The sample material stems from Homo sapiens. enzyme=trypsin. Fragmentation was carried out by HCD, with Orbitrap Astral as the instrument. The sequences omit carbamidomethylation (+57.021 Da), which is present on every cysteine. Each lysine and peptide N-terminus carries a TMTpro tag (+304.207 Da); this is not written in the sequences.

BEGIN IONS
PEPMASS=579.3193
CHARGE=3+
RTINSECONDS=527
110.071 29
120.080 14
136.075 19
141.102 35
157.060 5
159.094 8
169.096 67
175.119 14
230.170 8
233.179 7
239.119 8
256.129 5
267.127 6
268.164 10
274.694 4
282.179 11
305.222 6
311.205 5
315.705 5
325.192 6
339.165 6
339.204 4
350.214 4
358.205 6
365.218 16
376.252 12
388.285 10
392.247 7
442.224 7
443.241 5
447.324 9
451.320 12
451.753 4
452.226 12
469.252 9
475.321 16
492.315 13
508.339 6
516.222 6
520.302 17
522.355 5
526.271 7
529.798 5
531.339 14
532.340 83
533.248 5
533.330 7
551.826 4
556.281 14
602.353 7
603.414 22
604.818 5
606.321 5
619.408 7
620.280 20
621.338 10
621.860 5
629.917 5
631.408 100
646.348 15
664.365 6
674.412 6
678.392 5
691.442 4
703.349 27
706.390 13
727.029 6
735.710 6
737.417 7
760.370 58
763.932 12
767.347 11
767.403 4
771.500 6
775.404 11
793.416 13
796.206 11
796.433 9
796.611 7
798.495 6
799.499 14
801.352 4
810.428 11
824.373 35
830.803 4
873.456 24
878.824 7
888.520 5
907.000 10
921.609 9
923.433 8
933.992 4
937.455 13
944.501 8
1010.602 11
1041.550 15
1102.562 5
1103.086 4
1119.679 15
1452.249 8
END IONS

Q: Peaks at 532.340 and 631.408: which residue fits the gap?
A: The gap comes to 99.068. The residue that fits is valine (V), residue mass 99.068.

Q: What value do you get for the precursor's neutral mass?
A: M = (m/z − 1.00728) × 3 = 1734.936 Da.

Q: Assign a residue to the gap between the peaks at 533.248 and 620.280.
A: Observed 87.032, residue mass 87.032, matched to serine (S).

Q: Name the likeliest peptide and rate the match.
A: AVGVPALGFSPM(+15.99)NR
Certainty: almost certain, 99%

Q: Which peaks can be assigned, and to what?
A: immonium F (120.080) | y1 (175.119) | y4²⁺ (267.127) | internal VPA (268.164) | internal PAL (282.179) | internal PALG (339.204) | b1 (376.252) | a2 (447.324) | y4-CH4SO (469.252) | b2 (475.321) | y4-NH3 (516.222) | b3 (532.340) | y4 (533.248) | y5-CH4SO (556.281) | a4 (603.414) | y5 (620.280) | b4 (631.408) | y6-CH4SO (703.349) | y7-CH4SO (760.370) | y6 (767.347) | a6 (771.500) | b6 (799.499) | y7 (824.373) | y8-CH4SO (873.456) | y8 (937.455) | y10-CH4SO (1041.550)

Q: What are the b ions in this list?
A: b1, b2, b3, b4 and b6.

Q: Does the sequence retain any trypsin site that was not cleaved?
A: Zero missed sites.